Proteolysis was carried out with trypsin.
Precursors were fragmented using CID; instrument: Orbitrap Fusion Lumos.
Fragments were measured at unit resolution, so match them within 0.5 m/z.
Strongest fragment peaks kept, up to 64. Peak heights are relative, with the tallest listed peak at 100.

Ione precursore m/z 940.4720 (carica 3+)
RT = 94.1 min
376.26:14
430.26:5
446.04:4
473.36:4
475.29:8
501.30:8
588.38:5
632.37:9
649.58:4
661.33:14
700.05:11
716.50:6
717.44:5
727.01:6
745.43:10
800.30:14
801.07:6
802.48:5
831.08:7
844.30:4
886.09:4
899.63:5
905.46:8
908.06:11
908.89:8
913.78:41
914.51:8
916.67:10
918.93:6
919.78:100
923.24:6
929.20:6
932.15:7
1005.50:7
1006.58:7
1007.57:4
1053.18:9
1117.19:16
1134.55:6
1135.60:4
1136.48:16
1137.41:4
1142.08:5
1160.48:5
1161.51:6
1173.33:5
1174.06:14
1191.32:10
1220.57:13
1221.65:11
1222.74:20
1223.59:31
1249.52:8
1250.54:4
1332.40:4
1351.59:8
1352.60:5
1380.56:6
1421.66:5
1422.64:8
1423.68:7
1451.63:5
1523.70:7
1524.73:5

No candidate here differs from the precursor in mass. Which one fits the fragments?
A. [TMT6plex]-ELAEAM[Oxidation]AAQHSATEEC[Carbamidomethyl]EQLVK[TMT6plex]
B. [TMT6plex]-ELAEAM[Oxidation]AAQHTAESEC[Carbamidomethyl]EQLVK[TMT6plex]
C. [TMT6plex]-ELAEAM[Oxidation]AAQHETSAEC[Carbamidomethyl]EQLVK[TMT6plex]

Choice B ([TMT6plex]-ELAEAM[Oxidation]AAQHTAESEC[Carbamidomethyl]EQLVK[TMT6plex]).

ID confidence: 0.99
Assignments:
y1 +K[TMT6plex]	376.26
y2 +V	475.29
y3 +L	588.38
y4 +Q	716.50
y6 +C[Carbamidomethyl]E	1005.50
y7 +E	1134.55
y10 +AES	1421.66
b9	1160.48
b10²⁺ +H	649.58
b11²⁺ +T	700.05
b13²⁺ +AE	800.30
b15²⁺ +SE	908.06
b19²⁺	1173.33
b20²⁺ +V	1222.74
y7+i	1135.60